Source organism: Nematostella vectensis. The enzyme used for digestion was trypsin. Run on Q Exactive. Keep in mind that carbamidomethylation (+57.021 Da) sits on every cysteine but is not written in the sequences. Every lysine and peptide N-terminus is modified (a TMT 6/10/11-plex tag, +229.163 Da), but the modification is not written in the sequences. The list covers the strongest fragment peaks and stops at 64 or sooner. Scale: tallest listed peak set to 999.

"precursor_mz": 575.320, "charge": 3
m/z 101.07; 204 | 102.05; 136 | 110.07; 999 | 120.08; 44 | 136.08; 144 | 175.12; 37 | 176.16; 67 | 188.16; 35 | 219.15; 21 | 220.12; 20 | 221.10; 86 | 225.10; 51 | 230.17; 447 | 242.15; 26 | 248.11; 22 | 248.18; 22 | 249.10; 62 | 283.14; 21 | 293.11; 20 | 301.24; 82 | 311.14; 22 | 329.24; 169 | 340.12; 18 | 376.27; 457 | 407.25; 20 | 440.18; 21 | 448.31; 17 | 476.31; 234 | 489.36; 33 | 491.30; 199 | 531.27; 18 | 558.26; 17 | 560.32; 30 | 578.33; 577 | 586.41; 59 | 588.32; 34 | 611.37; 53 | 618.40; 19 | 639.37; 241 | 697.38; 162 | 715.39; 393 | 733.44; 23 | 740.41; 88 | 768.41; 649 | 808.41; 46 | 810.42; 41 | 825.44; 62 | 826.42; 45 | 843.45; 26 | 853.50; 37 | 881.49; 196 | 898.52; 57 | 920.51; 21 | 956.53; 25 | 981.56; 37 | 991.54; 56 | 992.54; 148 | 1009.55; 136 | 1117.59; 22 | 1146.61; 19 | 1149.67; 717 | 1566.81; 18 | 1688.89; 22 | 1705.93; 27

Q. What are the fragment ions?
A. immonium Q (101.07), immonium E (102.05), immonium H (110.07), immonium F (120.08), immonium Y (136.08), int. HS (225.10), intact tag (230.17), int. LQ (242.15), int. FY-CO (283.14), int. YE (293.11), a1 (301.24), int. FY (311.14), b1 (329.24), int. HSD (340.12), y1 (376.27), int. FYE (440.18), a2 (448.31), b2 (476.31), y2 (491.30), y3-H2O (560.32), y3 (578.33), a3 (611.37), b3 (639.37), y4-H2O (697.38), y4 (715.39), a4 (740.41), b4 (768.41), y5-H2O (825.44), y5-NH3 (826.42), y5 (843.45), a5 (853.50), b5 (881.49), y6 (956.53), a6 (981.56), b6-H2O (991.54), b6 (1009.55), b7 (1146.61)

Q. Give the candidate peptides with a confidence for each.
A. VFYELQHSDK [99%]